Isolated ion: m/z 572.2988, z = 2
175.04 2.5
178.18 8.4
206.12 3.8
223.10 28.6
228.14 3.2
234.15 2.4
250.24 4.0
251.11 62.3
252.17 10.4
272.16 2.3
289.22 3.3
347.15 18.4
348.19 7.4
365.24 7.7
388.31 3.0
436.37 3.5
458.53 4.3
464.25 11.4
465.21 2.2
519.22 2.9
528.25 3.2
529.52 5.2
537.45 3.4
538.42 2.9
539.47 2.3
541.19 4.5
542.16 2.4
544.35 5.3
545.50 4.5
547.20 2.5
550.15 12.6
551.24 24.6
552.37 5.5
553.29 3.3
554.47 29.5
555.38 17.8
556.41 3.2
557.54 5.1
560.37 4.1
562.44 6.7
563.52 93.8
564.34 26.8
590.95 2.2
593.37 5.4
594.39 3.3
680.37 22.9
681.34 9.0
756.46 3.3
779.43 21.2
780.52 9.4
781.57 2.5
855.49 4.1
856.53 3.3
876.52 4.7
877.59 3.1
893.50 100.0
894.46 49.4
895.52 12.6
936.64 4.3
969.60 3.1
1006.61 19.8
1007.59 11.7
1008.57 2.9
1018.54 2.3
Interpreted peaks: 175.04 is y1 | 223.10 is a2 | 251.11 is b2 | 272.16 is y2-NH3 | 289.22 is y2 | 347.15 is b3-H2O | 365.24 is b3 | 388.31 is y3 | 464.25 is b4 | 465.21 is b4+i | 551.24 is y4 | 552.37 is y4+i | 563.52 is parent-H2O^2 | 593.37 is b5 | 680.37 is y5 | 681.34 is y5+i | 756.46 is b6 | 779.43 is y6 | 780.52 is y6+i | 855.49 is b7 | 876.52 is y7-NH3 | 877.59 is y7-NH3+i | 893.50 is y7 | 894.46 is y7+i | 969.60 is b8 | 1006.61 is y8 | 1007.59 is y8+i
Suggested sequence: HLNVEYVNR - 99%
Formula: C50H78N16O15
Monoisotopic mass: 1142.5833 Da
Share of listed intensity explained: 70%
Cleavages seen: 8 of 8
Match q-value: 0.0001
Source protein: Pentacotripeptide-repeat region of PRORP domain-containing protein (Tb03.5L5.360, Q580V1)
Protein positions: 524-532
Protein's organism: Trypanosoma brucei

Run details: The sample was sourced from Trypanosoma brucei brucei TREU927. Sample details: strain: TREU927; material: affinity-purified mitoribosomal small subunit assembly intermediate. Protein cleavage by trypsin. The instrument used was LTQ Orbitrap Elite. Low-resolution MS/MS; allow 0.5 m/z on fragment masses.